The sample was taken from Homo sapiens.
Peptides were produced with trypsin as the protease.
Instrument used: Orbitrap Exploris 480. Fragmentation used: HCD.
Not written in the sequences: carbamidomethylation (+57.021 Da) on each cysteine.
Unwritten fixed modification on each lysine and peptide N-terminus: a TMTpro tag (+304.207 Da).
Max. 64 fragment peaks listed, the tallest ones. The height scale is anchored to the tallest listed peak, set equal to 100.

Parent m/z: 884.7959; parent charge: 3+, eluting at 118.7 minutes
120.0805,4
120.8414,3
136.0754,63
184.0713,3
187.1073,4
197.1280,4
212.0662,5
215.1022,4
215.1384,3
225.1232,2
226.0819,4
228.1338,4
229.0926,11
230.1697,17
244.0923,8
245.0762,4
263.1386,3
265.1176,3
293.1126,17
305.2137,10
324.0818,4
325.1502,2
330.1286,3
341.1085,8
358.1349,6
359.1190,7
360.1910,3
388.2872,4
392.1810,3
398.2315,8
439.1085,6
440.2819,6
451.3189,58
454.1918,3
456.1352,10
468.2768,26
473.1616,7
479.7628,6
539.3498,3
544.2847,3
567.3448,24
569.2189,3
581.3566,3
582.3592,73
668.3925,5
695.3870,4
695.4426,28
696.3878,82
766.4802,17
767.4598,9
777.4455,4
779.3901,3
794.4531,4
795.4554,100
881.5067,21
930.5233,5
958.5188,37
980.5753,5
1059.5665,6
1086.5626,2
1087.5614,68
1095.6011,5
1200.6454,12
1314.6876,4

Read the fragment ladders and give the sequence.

Precursor (3+) at m/z 884.7959: neutral mass 2651.366 Da.

Start at 19.018 (water plus a proton) and follow the y series from the C-terminus:
y1 451.3189: +432.3011 = K(+304.21)
y2 582.3592: +131.0403 = M
y3 695.4426: +113.0834 = L/I
y4 766.4802: +71.0376 = A
y5 881.5067: +115.0265 = D
y6 980.5753: +99.0686 = V
y7 1095.6011: +115.0258 = D
MH+ minus the last y ion: 1556.77 = an unread stretch

b series from the N-terminal end, starting value H+ (1.007):
b1 468.2768: +467.2695 = Y with the terminal +304.21
b2 567.3448: +99.0680 = V
b3 696.3878: +129.0430 = E
b4 795.4554: +99.0676 = V
b5 958.5188: +163.0634 = Y
b6 1087.5614: +129.0426 = E
b7 1200.6454: +113.0840 = L/I
b8 1314.6876: +114.0422 = N

The complement of y 1095.6011 lies 243.09 from b 1314.6876: a gap that could be D + Q, or E + N, or G + W

Sequence with mass gaps: YVEVYELN[gap 243.09]DVDALMK. Mass does not tell L from I, so L stands for either.

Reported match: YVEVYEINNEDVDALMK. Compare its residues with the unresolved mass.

NE accounts for the 243.09 gap (calc. 243.086).
The whole peptide comes to 2651.365 Da, against 2651.366 measured.

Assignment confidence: high
Fragment matches:
* 136.0754 = immonium Y
* 187.1073 = DV-CO internal
* 215.1022 = DV internal
* 226.0819 = NE-H2O internal
* 228.1338 = IN internal
* 229.0926 = NN internal
* 244.0923 = NE internal
* 245.0762 = ED internal
* 263.1386 = VY internal
* 265.1176 = YE-CO internal
* 293.1126 = YE internal
* 305.2137 = tag ion
* 330.1286 = DVD internal
* 341.1085 = NED-H2O internal
* 358.1349 = NNE internal
* 359.1190 = NED internal
* 392.1810 = EVY internal
* 440.2819 = a1
* 451.3189 = y1
* 468.2768 = b1
* 473.1616 = NNED internal
* 539.3498 = a2
* 567.3448 = b2
* 582.3592 = y2
* 668.3925 = a3
* 695.4426 = y3
* 696.3878 = b3
* 766.4802 = y4
* 767.4598 = a4
* 777.4455 = b4-H2O
* 795.4554 = b4
* 881.5067 = y5
* 930.5233 = a5
* 958.5188 = b5
* 980.5753 = y6
* 1059.5665 = a6
* 1087.5614 = b6
* 1095.6011 = y7
* 1200.6454 = b7
* 1314.6876 = b8